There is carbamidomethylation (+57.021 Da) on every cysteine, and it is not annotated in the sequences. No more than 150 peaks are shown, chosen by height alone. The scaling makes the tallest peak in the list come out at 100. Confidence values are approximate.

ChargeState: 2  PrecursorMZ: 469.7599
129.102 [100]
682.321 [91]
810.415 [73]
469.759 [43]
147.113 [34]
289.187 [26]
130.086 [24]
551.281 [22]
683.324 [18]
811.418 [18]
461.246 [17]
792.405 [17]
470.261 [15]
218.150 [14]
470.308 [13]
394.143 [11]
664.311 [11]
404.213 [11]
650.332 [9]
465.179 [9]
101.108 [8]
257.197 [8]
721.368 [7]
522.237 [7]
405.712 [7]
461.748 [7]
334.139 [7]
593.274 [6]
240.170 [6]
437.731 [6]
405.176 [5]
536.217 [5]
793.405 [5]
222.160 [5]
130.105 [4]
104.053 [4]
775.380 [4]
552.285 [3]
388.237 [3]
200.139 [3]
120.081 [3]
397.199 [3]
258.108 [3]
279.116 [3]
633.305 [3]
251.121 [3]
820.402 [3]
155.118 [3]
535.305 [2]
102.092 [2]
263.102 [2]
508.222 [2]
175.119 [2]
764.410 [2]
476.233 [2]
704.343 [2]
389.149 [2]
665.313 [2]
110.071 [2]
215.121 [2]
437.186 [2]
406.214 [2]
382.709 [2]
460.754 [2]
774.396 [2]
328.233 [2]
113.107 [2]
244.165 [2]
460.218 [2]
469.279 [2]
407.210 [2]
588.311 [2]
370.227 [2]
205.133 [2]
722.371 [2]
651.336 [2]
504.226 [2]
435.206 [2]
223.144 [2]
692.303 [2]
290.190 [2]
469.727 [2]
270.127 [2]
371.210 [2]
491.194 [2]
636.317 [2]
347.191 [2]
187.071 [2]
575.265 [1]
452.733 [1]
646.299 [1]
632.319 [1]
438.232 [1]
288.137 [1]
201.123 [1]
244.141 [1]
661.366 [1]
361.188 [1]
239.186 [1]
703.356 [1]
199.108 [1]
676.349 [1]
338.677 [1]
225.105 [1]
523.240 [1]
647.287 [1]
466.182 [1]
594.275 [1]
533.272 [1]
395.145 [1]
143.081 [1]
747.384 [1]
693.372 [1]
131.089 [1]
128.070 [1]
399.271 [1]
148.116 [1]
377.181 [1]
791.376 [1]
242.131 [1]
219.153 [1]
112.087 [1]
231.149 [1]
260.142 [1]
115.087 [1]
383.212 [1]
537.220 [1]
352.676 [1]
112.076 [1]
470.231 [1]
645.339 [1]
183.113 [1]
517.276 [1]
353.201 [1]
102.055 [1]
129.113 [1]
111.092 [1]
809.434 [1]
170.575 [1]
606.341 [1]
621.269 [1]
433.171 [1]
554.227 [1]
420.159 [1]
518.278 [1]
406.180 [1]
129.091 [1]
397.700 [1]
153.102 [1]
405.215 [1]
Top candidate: KKMFDAAK (prob. 0.99)
PTMs: none; Elemental formula: C42H71N11O11S; Intensity explained: 85%; Backbone bonds with an ion: 7 of 7; Protein: Troponin I, slow skeletal muscle (TNNI1, P19237); Order taken from the database: none
Annotated peaks: 101.108: a1 | 104.053: immonium M | 115.087: AA-CO internal | 120.081: immonium F | 129.102: y1-H2O | 130.086: y1-NH3 | 130.105: y1-H2O 13C | 131.089: y1-NH3 13C | 143.081: AA internal | 147.113: y1 | 148.116: y1 13C | 187.071: DA internal | 200.139: y2-H2O | 201.123: y2-NH3 | 218.150: y2 | 219.153: y2 13C | 239.186: b2-H2O | 240.170: b2-NH3 | 251.121: MF-CO internal | 257.197: b2 | 258.108: DAA internal | 260.142: KM internal | 263.102: FD internal | 279.116: MF internal | 289.187: y3 | 290.190: y3 13C | 334.139: FDA internal | 352.676: b6-NH3^2 | 361.188: b6^2 | 370.227: b3-H2O | 371.210: b3-NH3 | 388.237: b3 | 394.143: MFD internal | 395.145: MFD internal 13C | 397.199: y7-NH3^2 | 397.700: y7-NH3^2 13C | 404.213: y4 | 405.176: FDAA internal | 405.215: y4 13C | 405.712: y7^2 | 406.180: FDAA internal 13C | 406.214: y7^2 13C | 407.210: KMF internal | 460.754: p-H2O^2 | 461.246: p-NH3^2 | 461.748: p-NH3^2 13C | 465.179: MFDA internal | 466.182: MFDA internal 13C | 469.759: p^2 | 470.261: p^2 13C | 522.237: KMFD internal | 523.240: KMFD internal 13C | 533.272: y5-H2O | 535.305: b4 | 551.281: y5 | 552.285: y5 13C | 632.319: b5-H2O | 633.305: b5-NH3 | 650.332: b5 | 651.336: b5 13C | 664.311: y6-H2O | 665.313: y6-H2O 13C | 682.321: y6 | 683.324: y6 13C | 693.372: a6 | 703.356: b6-H2O | 704.343: b6-NH3 | 721.368: b6 | 722.371: b6 13C | 764.410: a7 | 774.396: b7-H2O | 775.380: b7-NH3 | 792.405: b7 | 793.405: b7 13C | 810.415: y7 | 811.418: y7 13C

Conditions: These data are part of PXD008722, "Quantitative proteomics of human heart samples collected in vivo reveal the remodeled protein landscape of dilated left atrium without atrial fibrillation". Sample source (organism): Homo sapiens. Tissue homogenized, TCA precipitated, reduced/alkylated, Lys-C/trypsin in-solution digest, C18 SepPak desalting, high-pH reversed-phase prefractionation into 12 fractions; nano-LC C18 1 h gradient, Q Exactive HF, positive ESI, data-dependent Top12 HCD. The sample was digested using trypsin. How were the ions fragmented? By HCD.